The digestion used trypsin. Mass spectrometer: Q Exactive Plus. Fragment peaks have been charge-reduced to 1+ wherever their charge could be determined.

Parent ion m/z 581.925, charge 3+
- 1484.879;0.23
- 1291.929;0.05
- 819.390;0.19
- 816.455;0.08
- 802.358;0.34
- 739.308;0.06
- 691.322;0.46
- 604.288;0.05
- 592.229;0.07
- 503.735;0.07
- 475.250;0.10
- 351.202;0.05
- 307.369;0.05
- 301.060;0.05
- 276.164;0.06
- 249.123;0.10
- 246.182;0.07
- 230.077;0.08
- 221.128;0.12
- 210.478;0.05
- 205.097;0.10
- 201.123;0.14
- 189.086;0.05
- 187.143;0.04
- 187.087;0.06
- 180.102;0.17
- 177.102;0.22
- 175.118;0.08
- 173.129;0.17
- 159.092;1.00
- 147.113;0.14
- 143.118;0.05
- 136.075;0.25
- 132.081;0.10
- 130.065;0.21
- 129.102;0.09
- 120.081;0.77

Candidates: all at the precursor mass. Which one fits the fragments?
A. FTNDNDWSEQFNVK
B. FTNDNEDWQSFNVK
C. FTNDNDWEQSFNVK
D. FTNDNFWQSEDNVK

Candidate D: FTNDNFWQSEDNVK. Tally of matched b and y ions: 4 for A, 4 for B, 4 for C and 9 for D.

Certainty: firm
Annotated peaks: 120.08 (immonium F), 129.10 (y1-H2O), 147.11 (y1), 159.09 (immonium W), 221.13 (a2), 230.08 (ND internal), 246.18 (y2), 249.12 (b2), 475.25 (y4), 592.23 (b5), 604.29 (y5), 691.32 (y6), 739.31 (b6), 802.36 (y7-NH3), 819.39 (y7)